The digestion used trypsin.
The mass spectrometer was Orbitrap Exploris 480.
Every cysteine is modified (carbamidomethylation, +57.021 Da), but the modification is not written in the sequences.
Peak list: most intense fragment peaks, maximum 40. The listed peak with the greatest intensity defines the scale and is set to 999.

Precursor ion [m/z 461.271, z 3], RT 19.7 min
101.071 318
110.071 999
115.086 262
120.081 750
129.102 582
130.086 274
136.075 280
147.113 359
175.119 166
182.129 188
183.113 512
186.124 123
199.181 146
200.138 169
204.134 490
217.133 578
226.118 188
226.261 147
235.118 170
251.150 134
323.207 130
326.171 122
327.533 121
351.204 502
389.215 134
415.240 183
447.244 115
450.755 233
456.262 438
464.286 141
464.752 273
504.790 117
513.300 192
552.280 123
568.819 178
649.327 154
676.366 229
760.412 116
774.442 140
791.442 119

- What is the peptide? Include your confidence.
  QVLLHQQALFGK
Assignment confidence: 99%

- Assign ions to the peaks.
  147.113 y1, 204.134 y2, 351.204 y3, 464.286 y4, 791.442 y7, 464.752 y8²⁺, 129.102 y1-H2O, 130.086 y1-NH3, 186.124 y2-H2O, 323.207 b3-H2O, 415.240 b7-H2O²⁺, 450.755 b8-H2O²⁺, 101.071 a1, 200.138 a2, 251.150 internal LH, 389.215 internal ALFG, 110.071 immonium H, 120.081 immonium F

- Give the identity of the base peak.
  The peak at m/z 110.071 belongs to immonium H, i.e. the immonium ion of histidine.

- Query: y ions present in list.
  y1, y2, y3, y4, y7 and y8.

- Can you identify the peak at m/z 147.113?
  The ion at m/z 147.113 is y1, corresponding to the last residue (K), charge 1+.